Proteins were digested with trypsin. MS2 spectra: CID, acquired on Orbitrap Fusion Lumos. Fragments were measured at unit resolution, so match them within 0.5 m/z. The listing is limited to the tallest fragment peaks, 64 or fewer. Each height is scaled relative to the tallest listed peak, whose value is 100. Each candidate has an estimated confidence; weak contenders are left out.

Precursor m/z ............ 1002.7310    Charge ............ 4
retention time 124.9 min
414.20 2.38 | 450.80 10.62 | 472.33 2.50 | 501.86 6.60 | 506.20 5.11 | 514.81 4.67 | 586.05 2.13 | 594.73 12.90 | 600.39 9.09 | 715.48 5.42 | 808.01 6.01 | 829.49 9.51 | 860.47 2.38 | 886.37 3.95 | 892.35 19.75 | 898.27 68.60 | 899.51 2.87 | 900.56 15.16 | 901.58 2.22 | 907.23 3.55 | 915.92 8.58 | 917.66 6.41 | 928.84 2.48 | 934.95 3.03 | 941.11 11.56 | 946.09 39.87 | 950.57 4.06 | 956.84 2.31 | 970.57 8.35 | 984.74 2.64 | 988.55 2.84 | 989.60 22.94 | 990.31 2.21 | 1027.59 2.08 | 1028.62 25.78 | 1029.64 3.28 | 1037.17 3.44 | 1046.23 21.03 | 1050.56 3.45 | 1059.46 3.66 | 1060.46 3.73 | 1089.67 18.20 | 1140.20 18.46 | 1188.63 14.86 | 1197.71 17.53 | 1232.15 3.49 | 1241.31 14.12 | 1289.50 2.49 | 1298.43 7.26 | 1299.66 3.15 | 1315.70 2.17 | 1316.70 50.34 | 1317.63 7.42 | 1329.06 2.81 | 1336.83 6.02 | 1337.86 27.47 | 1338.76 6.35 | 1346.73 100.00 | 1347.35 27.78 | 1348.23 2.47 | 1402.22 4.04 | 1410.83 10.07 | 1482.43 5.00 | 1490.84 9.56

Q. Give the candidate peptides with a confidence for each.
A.
#1 (tmt)-ELQDNAQC(cam)QPNSDTSLSGNNVVEYIPNAERPYR (very high)

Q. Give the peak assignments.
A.
| m/z | ion |
|---|---|
| 450.80 | b6^2 |
| 472.33 | b2 |
| 501.86 | y8^2 |
| 600.39 | b3 |
| 715.48 | b4 |
| 829.49 | b5 |
| 898.27 | y24^3 |
| 900.56 | b6 |
| 901.58 | b6+i |
| 917.66 | y15^2 |
| 941.11 | y25^3 |
| 946.09 | y16^2 |
| 989.60 | y17^2 |
| 1028.62 | b7 |
| 1029.64 | b7+i |
| 1046.23 | y18^2 |
| 1050.56 | b17-H2O^2 |
| 1059.46 | b17^2 |
| 1089.67 | y19^2 |
| 1140.20 | y20^2 |
| 1188.63 | b8 |
| 1197.71 | y21^2 |
| 1232.15 | y22-H2O^2 |
| 1241.31 | y22^2 |
| 1298.43 | y23^2 |
| 1316.70 | b9 |
| 1317.63 | b9+i |
| 1337.86 | y24-H2O^2 |
| 1346.73 | y24^2 |
| 1410.83 | y25^2 |
| 1490.84 | y26^2 |